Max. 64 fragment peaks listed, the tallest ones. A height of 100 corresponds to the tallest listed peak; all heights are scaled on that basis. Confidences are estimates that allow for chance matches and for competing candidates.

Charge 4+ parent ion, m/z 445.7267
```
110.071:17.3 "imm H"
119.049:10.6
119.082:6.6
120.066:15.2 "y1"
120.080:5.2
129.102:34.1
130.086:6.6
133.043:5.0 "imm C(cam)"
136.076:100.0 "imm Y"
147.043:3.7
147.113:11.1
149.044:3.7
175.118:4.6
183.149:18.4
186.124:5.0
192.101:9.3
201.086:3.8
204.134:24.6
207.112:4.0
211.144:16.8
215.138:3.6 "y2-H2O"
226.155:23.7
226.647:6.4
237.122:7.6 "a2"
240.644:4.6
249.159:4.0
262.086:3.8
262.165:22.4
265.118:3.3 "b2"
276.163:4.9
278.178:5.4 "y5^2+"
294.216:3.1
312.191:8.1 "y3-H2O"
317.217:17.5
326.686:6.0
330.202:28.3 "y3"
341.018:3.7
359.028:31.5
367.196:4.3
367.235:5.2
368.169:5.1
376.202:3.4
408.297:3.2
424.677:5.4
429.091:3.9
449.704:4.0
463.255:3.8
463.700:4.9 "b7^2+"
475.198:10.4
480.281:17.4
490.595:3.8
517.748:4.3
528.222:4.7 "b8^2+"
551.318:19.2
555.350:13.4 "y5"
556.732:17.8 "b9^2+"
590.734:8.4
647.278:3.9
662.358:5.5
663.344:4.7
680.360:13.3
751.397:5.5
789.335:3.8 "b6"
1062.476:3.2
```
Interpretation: YTC(cam)HVQHEGLPKPLT
Confidence in the match: 99%
Modified residues: carbamidomethylation on C3 | Monoisotopic mass: 1778.8774 Da | Precursor error: +0.2 ppm | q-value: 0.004

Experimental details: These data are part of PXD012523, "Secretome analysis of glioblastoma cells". The sample material stems from Homo sapiens. Conditions of this sample: strain: LN308 glioblastoma cell line; material: conditioned medium (secretome); medium: serum-free DMEM; extract: ethanol-precipitated proteins, tryptic digest. enzyme=trypsin. The instrument was Q Exactive, and the fragmentation method was HCD.